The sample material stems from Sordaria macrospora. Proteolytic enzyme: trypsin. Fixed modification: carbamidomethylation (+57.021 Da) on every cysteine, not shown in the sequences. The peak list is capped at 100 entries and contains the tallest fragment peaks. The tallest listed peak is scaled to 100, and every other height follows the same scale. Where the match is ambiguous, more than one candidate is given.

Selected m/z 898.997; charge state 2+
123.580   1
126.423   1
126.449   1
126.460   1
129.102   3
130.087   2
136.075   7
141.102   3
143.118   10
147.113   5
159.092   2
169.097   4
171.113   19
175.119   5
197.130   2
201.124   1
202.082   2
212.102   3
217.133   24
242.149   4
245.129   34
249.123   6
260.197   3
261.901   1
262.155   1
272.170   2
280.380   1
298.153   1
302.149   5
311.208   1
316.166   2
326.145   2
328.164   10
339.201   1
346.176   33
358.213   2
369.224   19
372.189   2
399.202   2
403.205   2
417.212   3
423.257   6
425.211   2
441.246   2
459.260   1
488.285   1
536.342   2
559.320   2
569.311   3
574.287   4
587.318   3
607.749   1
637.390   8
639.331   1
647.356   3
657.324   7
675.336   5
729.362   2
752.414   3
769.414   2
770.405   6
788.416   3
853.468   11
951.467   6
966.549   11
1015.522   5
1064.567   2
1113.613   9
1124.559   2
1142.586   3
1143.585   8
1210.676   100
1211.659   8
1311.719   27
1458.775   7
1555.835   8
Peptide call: GLAPFTPFLTDTIYLK
Chance of being right: 99%
Molecular formula: C88H133N17O23 | Calculated monoisotopic mass: 1795.9760 Da | Intensity explained: 77% | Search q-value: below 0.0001 | Observed mass: 1795.979 Da
Peak identities: 129.102 is y1-H2O, 130.087 is y1-NH3, 136.075 is Imm-Y, 141.102 is internal AP-CO, 143.118 is a2, 147.113 is y1, 169.097 is internal AP, 171.113 is b2, 217.133 is internal PF-CO, 242.149 is b3, 245.129 is internal PF, 249.123 is internal FT, 260.197 is y2, 311.208 is a4, 316.166 is internal APF, 328.164 is internal PFT-H2O, 339.201 is b4, 346.176 is internal PFT, 358.213 is internal PFL, 417.212 is internal APFT, 423.257 is y3, 459.260 is internal TPFL, 536.342 is y4, 559.320 is a6, 569.311 is b6-H2O, 574.287 is internal PFLTD, 587.318 is b6, 637.390 is y5, 647.356 is y11-H2O++, 675.336 is internal PFLTDT, 752.414 is y6, 769.414 is y13-H2O++, 853.468 is y7, 966.549 is y8, 1113.613 is y9, 1142.586 is b11-H2O, 1210.676 is y10, 1311.719 is y11, 1458.775 is y12, 1555.835 is y13